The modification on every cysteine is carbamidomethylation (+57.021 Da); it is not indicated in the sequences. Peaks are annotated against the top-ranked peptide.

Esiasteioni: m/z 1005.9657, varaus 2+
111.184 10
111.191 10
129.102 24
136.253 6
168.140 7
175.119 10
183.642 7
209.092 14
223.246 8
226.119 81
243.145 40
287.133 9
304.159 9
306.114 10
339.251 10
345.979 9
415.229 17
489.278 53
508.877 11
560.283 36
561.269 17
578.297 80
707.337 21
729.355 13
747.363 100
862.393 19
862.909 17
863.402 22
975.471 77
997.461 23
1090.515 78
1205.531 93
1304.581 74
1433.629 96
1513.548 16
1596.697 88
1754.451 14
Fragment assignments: 747.363 -> y6 | 1433.629 -> y12 | 1205.531 -> y10 | 1596.697 -> y13 | 578.297 -> b5 | 1090.515 -> y9 | 975.471 -> y8 | 1304.581 -> y11 | 489.278 -> y4 | 243.145 -> NK internal | 560.283 -> b5-18 | 997.461 -> prec-17^2+ | 707.337 -> b6 | 862.393 -> y7 | 415.229 -> b4 | 561.269 -> b5-17 | 862.909 -> y14^2+ | 729.355 -> y6-18 | 175.119 -> y1 | 304.159 -> y2 | 287.133 -> b3
Peptide: ATNKYEVDDIDEEGKER
Estimated confidence: high
Modifications: none | Formula: C83H131N23O35 | Precursor error: -0.5 ppm | Cleavages seen: 12 of 16 | Protein's organism: Homo sapiens | Measured neutral mass: 2009.917 Da

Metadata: The material is from Homo sapiens. Tandem mass spectra were obtained by HCD.